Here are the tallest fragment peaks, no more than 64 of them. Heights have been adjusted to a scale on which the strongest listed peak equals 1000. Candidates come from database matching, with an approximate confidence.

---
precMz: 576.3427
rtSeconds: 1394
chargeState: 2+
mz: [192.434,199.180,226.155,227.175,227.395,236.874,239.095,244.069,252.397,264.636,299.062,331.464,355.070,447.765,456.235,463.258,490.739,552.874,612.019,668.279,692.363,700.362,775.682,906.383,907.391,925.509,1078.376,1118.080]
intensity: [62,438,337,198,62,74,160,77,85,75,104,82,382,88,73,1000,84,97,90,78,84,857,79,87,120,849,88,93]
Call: IIPKPQGPSSK
Assignment confidence: toss-up
Observed mass: 1150.671 Da
Matched peaks: 700.362 = y7 | 925.509 = y9 | 463.258 = y9 2+ | 227.175 = b2 | 199.180 = a2 | 226.155 = PK internal

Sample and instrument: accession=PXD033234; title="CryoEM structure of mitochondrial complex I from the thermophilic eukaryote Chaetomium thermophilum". Species: Thermochaetoides thermophila. Conditions of this sample: material: purified mitochondrial complex I. Proteolytic enzyme: trypsin. Instrument: Orbitrap Fusion Lumos, HCD.